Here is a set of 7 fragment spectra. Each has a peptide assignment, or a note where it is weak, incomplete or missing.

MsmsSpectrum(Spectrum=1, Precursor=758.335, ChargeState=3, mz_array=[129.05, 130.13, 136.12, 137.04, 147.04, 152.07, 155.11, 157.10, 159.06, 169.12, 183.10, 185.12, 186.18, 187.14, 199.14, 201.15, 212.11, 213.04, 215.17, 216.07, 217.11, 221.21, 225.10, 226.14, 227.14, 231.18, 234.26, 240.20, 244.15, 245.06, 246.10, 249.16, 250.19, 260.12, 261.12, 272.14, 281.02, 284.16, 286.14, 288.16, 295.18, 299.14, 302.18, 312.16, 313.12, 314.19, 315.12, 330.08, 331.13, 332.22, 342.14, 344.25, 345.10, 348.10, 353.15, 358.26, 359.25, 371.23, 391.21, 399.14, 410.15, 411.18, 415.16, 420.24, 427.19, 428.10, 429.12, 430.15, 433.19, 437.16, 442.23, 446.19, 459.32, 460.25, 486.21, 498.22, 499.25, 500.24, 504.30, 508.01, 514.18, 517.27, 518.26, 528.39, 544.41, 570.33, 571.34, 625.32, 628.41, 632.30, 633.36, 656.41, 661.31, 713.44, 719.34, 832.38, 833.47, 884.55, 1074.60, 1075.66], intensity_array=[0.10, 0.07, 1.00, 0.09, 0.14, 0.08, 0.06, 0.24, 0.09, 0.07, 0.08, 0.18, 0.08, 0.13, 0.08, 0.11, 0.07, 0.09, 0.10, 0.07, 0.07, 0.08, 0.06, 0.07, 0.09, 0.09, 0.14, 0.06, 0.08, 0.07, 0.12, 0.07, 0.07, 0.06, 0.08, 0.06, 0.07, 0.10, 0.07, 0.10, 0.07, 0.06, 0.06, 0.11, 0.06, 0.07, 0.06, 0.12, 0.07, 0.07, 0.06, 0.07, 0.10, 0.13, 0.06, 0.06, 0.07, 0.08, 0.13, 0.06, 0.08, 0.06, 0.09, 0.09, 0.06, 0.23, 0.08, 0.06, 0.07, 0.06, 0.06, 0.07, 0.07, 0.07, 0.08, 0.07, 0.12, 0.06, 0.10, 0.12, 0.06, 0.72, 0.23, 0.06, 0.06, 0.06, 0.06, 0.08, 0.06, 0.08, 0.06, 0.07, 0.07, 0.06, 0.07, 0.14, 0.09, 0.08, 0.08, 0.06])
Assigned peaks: none made
Shortlist: none found

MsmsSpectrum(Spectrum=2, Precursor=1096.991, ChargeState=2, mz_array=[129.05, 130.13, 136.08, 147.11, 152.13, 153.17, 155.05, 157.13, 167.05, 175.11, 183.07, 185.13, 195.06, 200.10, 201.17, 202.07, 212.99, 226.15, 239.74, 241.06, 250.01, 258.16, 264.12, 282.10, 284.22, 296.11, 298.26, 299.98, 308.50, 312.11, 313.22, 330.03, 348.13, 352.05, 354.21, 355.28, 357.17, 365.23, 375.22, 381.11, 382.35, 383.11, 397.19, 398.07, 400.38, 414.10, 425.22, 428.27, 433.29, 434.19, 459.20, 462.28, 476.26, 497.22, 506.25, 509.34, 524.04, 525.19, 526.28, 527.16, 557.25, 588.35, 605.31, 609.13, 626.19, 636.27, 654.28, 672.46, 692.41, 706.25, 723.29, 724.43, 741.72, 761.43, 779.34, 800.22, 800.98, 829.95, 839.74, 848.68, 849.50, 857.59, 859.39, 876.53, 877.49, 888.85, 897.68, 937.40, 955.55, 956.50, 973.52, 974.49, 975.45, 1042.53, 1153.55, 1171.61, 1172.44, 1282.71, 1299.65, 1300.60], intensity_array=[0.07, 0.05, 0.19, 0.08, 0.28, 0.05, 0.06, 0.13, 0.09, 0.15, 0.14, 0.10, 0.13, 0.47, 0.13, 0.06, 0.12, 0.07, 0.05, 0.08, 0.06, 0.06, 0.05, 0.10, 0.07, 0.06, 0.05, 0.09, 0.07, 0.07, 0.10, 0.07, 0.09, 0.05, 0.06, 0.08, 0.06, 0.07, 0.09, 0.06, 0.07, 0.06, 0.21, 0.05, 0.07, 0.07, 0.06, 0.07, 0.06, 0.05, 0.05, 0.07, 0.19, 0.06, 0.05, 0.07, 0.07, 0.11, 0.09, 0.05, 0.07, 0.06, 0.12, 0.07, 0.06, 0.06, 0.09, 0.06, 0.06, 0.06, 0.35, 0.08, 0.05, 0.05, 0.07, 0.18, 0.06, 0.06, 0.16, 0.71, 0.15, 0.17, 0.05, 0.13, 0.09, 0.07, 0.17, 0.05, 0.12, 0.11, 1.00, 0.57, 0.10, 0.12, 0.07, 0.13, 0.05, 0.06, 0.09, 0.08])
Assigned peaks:
- 175.11: y1
- 375.22: y3
- 476.26: y4
- 605.31: y5
- 692.41: y6
- 876.53: y8
- 973.52: y9
- 200.10: b2
- 313.22: b3
- 497.22: b5
- 157.13: y1-18
- 357.17: y3-18
- 459.20: y4-17
- 588.35: y5-17
- 761.43: y7-18
- 859.39: y8-17
- 955.55: y9-18
- 1042.53: y10-98
- 1171.61: y11-98
- 1299.65: y12-98
- 183.07: b2-17
- 296.11: b3-17
- 382.35: b4-18
- 848.68: y16-98^2 or y15^2
- 877.49: y8 13C
- 974.49: y9 13C
- 1172.44: y11-98 13C
Shortlist:
* AQLSPPSDQES(ph)PPSSETSIR - 0.95
Species: Mus musculus

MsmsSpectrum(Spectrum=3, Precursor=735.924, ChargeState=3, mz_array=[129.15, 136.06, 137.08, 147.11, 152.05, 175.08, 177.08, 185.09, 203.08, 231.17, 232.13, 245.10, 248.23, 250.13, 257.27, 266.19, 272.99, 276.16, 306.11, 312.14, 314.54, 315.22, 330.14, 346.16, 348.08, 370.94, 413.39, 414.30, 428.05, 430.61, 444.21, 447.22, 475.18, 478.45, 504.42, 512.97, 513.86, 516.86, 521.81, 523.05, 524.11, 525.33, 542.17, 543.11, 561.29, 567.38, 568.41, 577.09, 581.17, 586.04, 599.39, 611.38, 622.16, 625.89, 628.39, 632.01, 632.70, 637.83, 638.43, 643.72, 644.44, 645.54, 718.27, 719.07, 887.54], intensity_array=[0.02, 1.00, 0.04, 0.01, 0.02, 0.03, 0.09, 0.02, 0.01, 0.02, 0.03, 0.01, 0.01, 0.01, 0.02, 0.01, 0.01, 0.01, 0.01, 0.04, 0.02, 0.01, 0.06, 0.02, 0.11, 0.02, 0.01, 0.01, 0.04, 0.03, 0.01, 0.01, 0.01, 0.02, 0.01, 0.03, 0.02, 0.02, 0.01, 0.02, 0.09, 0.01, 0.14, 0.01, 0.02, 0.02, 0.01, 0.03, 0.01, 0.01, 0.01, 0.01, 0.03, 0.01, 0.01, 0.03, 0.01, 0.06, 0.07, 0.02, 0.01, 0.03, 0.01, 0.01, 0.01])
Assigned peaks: none made
Shortlist: unknown

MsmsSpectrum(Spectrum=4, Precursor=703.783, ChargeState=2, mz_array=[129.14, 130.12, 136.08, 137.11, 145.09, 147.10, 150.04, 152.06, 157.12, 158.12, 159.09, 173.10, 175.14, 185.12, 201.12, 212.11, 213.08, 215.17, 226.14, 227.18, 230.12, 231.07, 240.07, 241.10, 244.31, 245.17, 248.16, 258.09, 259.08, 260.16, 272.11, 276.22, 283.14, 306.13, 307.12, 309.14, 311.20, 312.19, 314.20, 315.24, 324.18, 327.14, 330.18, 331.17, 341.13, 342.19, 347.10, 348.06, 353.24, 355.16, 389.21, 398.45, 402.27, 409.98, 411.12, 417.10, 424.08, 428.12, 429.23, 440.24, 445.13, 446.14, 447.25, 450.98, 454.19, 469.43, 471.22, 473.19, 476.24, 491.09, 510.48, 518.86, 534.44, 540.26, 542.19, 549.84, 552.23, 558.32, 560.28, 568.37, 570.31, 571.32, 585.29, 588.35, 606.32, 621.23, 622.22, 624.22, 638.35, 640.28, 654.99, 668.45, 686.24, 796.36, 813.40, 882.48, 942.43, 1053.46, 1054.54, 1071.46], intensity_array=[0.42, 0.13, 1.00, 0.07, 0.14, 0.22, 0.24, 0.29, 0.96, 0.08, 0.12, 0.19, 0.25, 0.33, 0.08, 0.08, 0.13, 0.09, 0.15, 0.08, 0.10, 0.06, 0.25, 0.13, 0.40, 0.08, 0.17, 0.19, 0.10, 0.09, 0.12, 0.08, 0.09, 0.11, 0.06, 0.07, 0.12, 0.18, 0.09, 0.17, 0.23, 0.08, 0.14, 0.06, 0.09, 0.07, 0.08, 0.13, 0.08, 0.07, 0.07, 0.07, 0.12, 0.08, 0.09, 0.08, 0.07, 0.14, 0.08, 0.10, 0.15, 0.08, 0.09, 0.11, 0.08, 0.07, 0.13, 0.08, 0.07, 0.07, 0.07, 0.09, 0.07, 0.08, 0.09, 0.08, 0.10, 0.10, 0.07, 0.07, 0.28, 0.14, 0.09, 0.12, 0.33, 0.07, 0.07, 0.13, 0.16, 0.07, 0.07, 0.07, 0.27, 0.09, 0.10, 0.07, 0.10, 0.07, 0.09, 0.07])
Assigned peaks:
- 147.10: y1
- 244.31: y2
- 315.24: y3
- 402.27: y4
- 473.19: y5
- 570.31: y6
- 157.12: b2
- 226.14: y2-18
- 813.40: y9-98
- 240.07: b3-98
- 311.20: b4-98
- 129.14: a2
- 571.32: y6 13C
Shortlist:
* GVT(ph)ASSSS(ph)PASAPK - 0.15
* GVTAS(ph)SSS(ph)PASAPK - 0.15
* GVT(ph)ASS(ph)SSPASAPK - 0.15
* GVTASSS(ph)S(ph)PASAPK - 0.15

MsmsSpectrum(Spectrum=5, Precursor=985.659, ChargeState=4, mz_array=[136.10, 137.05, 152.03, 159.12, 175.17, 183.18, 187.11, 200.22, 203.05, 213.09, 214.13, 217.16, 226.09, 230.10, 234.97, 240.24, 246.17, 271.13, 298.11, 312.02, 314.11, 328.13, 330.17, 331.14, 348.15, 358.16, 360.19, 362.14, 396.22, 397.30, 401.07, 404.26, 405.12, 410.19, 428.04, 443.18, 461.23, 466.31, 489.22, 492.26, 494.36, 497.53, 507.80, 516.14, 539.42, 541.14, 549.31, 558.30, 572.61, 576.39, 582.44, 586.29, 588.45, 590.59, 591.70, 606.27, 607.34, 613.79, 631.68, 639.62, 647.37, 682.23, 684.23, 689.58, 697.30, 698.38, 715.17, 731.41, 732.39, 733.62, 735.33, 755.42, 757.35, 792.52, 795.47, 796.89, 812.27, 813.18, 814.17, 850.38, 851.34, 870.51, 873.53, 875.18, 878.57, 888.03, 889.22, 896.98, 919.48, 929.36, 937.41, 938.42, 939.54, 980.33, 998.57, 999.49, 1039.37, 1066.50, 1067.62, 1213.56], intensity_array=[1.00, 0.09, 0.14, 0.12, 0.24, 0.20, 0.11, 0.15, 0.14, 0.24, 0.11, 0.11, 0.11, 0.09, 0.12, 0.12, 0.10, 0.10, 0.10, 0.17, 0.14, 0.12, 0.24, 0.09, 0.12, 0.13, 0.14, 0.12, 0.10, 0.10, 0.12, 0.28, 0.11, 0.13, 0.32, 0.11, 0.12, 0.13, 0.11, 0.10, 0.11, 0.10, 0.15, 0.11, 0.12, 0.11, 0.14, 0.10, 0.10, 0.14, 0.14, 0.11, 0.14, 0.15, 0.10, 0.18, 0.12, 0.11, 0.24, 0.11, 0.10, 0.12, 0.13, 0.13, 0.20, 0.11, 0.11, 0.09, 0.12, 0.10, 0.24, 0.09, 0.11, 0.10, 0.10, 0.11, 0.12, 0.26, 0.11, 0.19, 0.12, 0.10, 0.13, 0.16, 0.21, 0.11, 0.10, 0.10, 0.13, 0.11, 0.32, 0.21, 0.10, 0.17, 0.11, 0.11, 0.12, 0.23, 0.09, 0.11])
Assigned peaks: none made
Shortlist: not identified

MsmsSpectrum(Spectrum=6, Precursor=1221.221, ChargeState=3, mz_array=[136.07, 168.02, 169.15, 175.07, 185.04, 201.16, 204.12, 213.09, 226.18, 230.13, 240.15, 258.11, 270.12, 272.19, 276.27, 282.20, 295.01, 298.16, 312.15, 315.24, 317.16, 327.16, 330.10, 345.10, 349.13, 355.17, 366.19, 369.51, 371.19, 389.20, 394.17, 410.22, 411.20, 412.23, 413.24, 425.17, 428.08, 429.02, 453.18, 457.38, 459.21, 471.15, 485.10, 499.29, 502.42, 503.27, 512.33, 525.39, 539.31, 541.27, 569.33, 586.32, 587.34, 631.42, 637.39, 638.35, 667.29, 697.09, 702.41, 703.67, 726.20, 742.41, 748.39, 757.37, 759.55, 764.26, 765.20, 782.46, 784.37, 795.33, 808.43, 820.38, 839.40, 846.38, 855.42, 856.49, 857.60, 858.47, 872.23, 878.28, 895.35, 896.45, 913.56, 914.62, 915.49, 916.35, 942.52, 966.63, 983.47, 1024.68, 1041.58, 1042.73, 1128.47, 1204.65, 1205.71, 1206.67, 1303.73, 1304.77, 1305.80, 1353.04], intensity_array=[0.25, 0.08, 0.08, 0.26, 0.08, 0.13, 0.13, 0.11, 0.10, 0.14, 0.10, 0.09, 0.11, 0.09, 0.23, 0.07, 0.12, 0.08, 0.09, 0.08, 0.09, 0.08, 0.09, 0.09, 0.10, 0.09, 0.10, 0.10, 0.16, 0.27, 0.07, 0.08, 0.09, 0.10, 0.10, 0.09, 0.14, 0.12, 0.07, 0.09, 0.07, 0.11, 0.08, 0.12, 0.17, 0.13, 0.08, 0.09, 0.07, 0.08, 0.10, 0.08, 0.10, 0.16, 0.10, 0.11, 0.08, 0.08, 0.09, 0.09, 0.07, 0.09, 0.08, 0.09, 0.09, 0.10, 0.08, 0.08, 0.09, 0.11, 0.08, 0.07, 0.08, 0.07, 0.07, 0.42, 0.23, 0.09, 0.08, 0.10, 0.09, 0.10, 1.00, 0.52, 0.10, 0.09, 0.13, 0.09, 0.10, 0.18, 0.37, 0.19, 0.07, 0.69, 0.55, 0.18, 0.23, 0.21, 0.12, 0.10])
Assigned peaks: none made
Shortlist: none found

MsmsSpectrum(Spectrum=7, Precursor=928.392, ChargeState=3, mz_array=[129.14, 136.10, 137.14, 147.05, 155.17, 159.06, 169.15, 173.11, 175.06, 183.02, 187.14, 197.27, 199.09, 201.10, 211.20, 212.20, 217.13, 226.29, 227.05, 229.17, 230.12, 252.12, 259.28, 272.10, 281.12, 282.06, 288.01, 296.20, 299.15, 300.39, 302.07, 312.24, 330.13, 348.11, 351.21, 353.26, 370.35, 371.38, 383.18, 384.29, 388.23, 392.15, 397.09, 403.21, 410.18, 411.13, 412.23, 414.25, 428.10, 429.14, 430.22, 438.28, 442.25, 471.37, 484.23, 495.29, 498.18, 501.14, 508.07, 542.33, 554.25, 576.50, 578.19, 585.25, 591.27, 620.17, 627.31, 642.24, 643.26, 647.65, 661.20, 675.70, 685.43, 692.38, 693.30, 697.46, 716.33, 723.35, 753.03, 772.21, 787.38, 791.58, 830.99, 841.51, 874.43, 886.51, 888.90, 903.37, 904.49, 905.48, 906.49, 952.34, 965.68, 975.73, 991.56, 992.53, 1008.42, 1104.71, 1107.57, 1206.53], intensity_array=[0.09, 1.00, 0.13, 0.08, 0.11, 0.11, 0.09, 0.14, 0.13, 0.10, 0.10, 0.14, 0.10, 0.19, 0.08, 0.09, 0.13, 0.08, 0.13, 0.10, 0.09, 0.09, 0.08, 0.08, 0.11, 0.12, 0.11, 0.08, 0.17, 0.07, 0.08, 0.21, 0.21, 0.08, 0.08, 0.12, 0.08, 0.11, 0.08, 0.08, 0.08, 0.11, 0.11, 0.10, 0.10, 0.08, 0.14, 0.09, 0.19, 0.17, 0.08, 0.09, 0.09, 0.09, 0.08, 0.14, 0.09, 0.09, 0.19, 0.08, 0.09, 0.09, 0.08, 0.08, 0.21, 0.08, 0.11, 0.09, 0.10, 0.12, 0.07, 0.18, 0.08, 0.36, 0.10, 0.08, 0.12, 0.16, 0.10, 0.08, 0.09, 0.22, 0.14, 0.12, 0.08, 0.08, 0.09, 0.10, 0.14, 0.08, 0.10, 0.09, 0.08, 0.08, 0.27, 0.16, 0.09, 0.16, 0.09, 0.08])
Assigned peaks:
- 175.06: y1
- 591.27: y5
- 692.38: y6
- 904.49: y8
- 991.56: y9
- 1104.71: y10
- 397.09: b3
- 903.37: b7
- 388.23: y3-17
- 886.51: y8-18
- 299.15: b3-98
- 412.23: b4-98
- 697.46: b13-98^2
- 791.58: b15-98^2 or y7
- 693.30: y6 13C
- 905.48: y8 13C
- 992.53: y9 13C
Shortlist:
* DNS(ph)IS(ph)PESDVDTASTISLVTGETER - 0.35
* DNSISPES(ph)DVDTAST(ph)ISLVTGETER - 0.15
* DNSISPES(ph)DVDTAS(ph)TISLVTGETER - 0.10
* DNSISPES(ph)DVDT(ph)ASTISLVTGETER - 0.10

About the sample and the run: Biological source: Mus musculus. The experiment used Orbitrap Fusion Lumos as its mass spectrometer. Expect fragment mass errors of up to 0.5 m/z.